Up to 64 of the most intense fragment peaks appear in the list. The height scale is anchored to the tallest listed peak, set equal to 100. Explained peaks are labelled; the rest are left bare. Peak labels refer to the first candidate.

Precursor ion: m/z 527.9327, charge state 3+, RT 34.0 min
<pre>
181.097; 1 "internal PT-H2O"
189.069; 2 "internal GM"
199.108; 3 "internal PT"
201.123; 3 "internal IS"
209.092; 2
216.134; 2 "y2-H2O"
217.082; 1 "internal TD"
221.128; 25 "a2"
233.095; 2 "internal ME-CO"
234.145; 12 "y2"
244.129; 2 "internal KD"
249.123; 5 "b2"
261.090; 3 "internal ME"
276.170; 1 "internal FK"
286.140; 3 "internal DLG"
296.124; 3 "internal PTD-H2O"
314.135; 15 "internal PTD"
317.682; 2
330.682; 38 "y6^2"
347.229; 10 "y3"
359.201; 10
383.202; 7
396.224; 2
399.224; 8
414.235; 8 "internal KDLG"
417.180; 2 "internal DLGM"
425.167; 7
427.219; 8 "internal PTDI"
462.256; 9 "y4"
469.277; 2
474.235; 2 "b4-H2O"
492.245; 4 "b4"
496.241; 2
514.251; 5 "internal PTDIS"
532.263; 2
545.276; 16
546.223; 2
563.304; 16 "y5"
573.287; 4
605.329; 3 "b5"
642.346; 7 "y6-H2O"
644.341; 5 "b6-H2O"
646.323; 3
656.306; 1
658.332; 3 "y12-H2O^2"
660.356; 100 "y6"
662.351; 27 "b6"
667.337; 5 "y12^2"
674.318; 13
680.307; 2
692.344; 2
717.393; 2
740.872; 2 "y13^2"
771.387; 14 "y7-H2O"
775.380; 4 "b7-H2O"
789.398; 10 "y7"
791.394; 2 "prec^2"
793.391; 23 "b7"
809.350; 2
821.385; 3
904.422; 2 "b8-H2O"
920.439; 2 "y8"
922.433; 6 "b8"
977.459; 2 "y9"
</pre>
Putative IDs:
1. TFKDLGMEPTDISK [0.99]
Mods: none | Mass error: +0.4 ppm | Matched intensity: 82% | Bond coverage: 11 of 13 | Protein's organism: Chaetomium thermophilum

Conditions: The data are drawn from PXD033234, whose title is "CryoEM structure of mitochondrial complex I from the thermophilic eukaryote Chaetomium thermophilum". Organism(s): Thermochaetoides thermophila. Mitochondrial complex I was purified from the thermophilic fungus Chaetomium thermophilum for a cryo-EM structure study. A single proteomic run checks the protein composition of the purified complex. Sample details: material: purified mitochondrial complex I. Protein digestion was performed with trypsin. Mass spectrometer Orbitrap Fusion Lumos, fragmentation HCD.